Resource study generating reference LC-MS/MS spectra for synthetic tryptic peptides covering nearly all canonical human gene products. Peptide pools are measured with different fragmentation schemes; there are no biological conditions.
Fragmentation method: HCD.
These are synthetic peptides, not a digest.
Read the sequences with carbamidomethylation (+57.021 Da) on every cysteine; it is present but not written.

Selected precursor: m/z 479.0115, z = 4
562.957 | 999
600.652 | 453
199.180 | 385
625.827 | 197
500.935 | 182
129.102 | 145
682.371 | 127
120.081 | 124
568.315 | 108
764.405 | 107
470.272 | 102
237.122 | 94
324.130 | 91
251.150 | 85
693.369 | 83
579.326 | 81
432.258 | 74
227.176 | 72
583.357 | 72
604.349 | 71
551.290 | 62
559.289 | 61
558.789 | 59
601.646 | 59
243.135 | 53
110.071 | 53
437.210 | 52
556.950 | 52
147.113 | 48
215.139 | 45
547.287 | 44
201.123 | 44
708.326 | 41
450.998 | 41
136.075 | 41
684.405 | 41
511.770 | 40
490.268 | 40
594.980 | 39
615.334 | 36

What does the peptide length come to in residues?
It has 18 residues.

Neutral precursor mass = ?
Neutral mass = 4 × (m/z − 1.00728) = 1912.017 Da.

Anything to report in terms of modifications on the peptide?
No, nothing to report.

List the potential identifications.
LIGEHIDGVSKANFSIGR
Reliability: firm, 99%
Alternative assignments: none close

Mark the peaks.
432.258 (y4) | 579.326 (y5) | 693.369 (y6) | 764.405 (y7) | 490.268 (y9²⁺) | 568.315 (y11²⁺) | 625.827 (y12²⁺) | 682.371 (y13²⁺) | 500.935 (y14³⁺) | 562.957 (y16³⁺) | 600.652 (y17³⁺) | 227.176 (b2) | 199.180 (a2) | 201.123 (SI internal) | 251.150 (HI internal) | 324.130 (GEH internal) | 110.071 (H immonium) | 120.081 (F immonium)

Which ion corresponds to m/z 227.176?
m/z 227.176 corresponds to b2, i.e. the first 2 residues (LI), charge 1+.